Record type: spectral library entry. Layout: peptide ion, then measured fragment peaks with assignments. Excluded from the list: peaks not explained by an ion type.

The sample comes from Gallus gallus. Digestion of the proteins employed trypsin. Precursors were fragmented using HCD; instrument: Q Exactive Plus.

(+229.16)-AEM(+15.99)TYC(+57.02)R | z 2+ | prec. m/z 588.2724
112.087 3 immonium R-NH3
133.043 3 immonium C(cam)
136.076 11 immonium Y
158.092 2 y1-NH3
175.119 9 y1
230.171 8 tag ion
273.212 3 a1
301.208 3 b1
318.123 5 y2-NH3
402.255 4 a2
430.250 4 b2
481.185 1 y3-NH3
498.212 4 y3
556.274 100 p-CH4SO^2+
577.286 1 b3
582.235 2 y4-NH3
599.260 1 y4
614.333 6 b4-CH4SO
678.334 2 b4
682.297 3 y5-CH4SO
777.396 3 b5-CH4SO
811.340 3 y6-CH4SO
841.396 1 b5
Estimated probability: 99%

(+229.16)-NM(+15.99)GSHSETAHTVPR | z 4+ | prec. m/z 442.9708
110.072 100 immonium H
112.087 2 immonium R-NH3
175.119 12 y1
189.087 3 internal SE-CO
217.082 3 internal SE
225.098 3 internal SH
230.171 2 tag ion
255.145 13 y2-NH3
272.173 19 y2
296.172 11 y5-H2O^2+
305.177 7 y5^2+
316.219 6 a1
331.688 3 y6-H2O^2+
344.214 10 b1
371.240 8 y3
386.684 4 b5^2+
421.197 3 b6-H2O^2+
426.971 3 p-CH4SO^4+
430.203 6 b6^2+
446.736 2 y8-H2O^2+
472.288 32 y4
484.272 5 b3-CH4SO
485.717 2 b7-H2O^2+
490.253 6 y9-H2O^2+
491.243 3 b2
494.723 6 b7^2+
499.256 4 y9^2+
536.240 14 b8-H2O^2+
545.246 4 b8^2+
548.268 3 b3
571.305 9 b4-CH4SO
571.759 3 b9-H2O^2+
580.764 2 b9^2+
591.336 4 y5-H2O
609.346 5 y5
635.301 6 b4
781.432 2 y7
997.504 2 y9
Estimated probability: 99%

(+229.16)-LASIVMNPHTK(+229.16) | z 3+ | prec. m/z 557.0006
104.053 24 immonium M
110.071 27 immonium H
207.124 16 internal PH-CO
230.170 37 tag ion
235.119 37 internal PH
239.113 3 internal HT
246.091 8 internal MN
298.689 20 y3-H2O^2+
307.694 32 y3^2+
315.259 5 a1
343.254 10 b1
347.216 18 y4-H2O^2+
356.220 30 y4^2+
376.275 36 y1
414.292 13 b2
459.311 15 y2-H2O
477.323 100 y2
483.312 6 b3-H2O
501.322 57 b3
551.324 8 p-NH3^3+
586.412 14 a4
588.325 15 b9-NH3^2+
614.401 94 b4
693.421 7 y4-H2O
711.430 38 y4
713.475 88 b5
825.471 4 y5
844.511 24 b6
930.565 7 a7
958.559 29 b7
Estimated probability: 99%